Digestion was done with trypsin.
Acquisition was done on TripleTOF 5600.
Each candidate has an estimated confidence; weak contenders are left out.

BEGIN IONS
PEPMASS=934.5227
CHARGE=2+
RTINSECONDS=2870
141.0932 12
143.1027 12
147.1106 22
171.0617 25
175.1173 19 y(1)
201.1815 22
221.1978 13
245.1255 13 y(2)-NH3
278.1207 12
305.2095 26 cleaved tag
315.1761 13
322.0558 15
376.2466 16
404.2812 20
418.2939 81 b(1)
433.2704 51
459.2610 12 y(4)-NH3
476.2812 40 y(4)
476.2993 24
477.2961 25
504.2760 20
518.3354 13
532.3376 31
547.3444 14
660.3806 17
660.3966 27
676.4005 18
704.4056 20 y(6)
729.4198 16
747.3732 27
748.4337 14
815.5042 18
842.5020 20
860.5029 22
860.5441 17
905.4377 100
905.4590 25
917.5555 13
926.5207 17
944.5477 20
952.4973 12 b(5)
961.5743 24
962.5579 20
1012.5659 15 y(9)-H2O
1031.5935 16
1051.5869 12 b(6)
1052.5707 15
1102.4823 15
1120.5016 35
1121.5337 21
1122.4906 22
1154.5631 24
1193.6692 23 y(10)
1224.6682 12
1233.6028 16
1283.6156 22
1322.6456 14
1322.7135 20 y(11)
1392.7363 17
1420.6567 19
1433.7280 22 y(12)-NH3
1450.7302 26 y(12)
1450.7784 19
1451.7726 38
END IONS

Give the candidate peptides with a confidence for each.
(+304.21)-IQEYNVLLDTLSR (99%)

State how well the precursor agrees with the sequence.
Calculation gives m/z 934.5252, hence an error of -2.6 ppm.

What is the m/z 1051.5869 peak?
Ion b(6) is the peak at m/z 1051.5869: the first 6 residues (IQEYNV), charge 1+.